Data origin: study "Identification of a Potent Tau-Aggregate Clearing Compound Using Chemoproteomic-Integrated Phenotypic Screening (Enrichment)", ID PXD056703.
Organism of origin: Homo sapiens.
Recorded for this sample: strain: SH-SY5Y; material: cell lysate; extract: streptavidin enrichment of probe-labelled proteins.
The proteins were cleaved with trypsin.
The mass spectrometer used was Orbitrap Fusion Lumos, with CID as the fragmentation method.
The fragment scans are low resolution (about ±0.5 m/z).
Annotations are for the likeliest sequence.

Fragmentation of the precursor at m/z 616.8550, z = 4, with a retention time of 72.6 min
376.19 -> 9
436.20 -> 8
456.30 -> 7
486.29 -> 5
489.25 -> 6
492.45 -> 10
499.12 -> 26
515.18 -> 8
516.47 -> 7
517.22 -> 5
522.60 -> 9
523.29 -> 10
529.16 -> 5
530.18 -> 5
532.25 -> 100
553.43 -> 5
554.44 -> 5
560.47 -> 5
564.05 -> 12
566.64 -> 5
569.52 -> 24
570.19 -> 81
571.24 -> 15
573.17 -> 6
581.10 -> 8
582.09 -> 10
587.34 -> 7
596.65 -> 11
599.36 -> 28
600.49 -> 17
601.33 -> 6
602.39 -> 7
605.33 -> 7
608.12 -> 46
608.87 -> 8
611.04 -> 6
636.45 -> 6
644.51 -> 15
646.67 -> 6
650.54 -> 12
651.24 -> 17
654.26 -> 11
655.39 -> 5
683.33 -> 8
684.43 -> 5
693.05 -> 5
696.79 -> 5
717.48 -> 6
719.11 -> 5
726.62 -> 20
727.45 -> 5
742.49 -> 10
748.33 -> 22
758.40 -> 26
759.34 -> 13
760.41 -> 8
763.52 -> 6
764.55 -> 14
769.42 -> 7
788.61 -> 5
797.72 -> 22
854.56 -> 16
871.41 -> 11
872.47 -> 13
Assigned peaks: y4 = 515.18, y5 = 644.51, y6 = 758.40, y7 = 871.41, b12++ = 797.72, b12+++ = 532.25, b14+++ = 608.12, b17+++ = 726.62, y13++ or b11++ = 748.33, y6 13C = 759.34
Interpretation: HPIK[TMT6plex]HQGLPQEVLNENLLR (confidence 0.99)
Chemical formula: C107[13C]4H183N32[15N]O30 | Error: -0.2 ppm | Explained intensity: 34% | Cleavages seen: 5 of 18 | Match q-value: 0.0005 | Organism: Bos taurus | Order taken from the database: H1-V12, N16-L17, L18-R19